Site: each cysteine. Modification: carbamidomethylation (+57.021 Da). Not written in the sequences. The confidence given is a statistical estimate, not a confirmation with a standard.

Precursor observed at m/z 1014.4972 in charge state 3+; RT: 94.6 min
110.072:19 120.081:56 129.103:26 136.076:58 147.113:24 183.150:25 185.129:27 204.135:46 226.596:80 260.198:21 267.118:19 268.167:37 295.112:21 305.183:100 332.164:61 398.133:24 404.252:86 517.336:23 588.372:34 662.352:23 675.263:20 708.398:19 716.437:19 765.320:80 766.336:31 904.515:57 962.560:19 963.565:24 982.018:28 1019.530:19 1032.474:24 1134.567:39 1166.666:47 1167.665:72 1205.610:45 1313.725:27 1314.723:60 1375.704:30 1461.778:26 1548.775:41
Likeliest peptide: EGNDLYPGGQYFDPLGLADDPVTFAELK [0.90]
Chemical formula: C139H201N31O46
Theoretical neutral mass: 3040.4342 Da
Precursor mass error: +11.7 ppm
Matched intensity: 31%
Bonds covered: 8 of 27
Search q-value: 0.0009
From protein: Chlorophyll a-b binding protein 3, chloroplastic (LHCB3, Q9S7M0)
Measured neutral mass: 3040.470 Da
Peptide ends: one end was not made by the enzyme
Residues whose order the peaks leave open: E1-L15, G16-L17, P21-V22, T23-E26
Interpreted peaks: 120.08 = imm(F), 129.10 = y1-18, 136.08 = imm(Y), 147.11 = y1, 260.20 = y2, 268.17 = internal PLG, 398.13 = b4-18, 675.26 = b6-17, 708.40 = y6, 904.52 = y8, 1019.53 = y9, 1134.57 = y10, 1205.61 = y11, 1375.70 = y13

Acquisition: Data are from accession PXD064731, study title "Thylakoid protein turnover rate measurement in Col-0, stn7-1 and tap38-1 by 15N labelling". Derived from Arabidopsis thaliana. The sample: strain: Col-0; genotype: wild type; treatment: 15N metabolic labelling. Proteins were digested with trypsin. Fragmentation: HCD; instrument: Orbitrap Exploris 240.